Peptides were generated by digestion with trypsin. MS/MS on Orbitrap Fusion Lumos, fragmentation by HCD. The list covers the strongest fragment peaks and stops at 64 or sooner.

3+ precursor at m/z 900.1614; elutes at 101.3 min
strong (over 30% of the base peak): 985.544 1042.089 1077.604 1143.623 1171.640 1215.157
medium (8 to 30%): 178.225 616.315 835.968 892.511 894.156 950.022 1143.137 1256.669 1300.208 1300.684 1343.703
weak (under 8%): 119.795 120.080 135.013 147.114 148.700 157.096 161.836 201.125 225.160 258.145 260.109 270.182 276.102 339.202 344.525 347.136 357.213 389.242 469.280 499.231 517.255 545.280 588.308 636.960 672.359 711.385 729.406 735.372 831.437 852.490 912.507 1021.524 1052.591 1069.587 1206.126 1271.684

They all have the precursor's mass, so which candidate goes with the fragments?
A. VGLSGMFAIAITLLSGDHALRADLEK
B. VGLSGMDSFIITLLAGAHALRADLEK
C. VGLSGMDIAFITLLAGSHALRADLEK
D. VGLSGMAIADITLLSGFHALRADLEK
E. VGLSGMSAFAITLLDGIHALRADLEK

Option D. Matched b and y ions by option: 13 for A, 13 for B, 13 for C, 23 for D and 13 for E.

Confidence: 99%
Assignments: 147.114 -> y1, 389.242 -> y3, 1052.591 -> y9, 1256.669 -> y11, 1343.703 -> y12, 672.359 -> y12^2, 835.968 -> y15^2, 892.511 -> y16^2, 950.022 -> y17^2, 985.544 -> y18^2, 1042.089 -> y19^2, 1077.604 -> y20^2, 1143.137 -> y21^2, 1171.640 -> y22^2, 1215.157 -> y23^2, 1271.684 -> y24^2, 1300.208 -> y25^2, 157.096 -> b2, 270.182 -> b3, 357.213 -> b4, 545.280 -> b6, 616.315 -> b7, 729.406 -> b8, 258.145 -> y2-H2O, 1206.126 -> y23-H2O^2, 339.202 -> b4-H2O, 711.385 -> b8-H2O, 894.156 -> prec-H2O^3, 201.125 -> int LS, 260.109 -> int GMA, 276.102 -> int SGM, 120.080 -> F immonium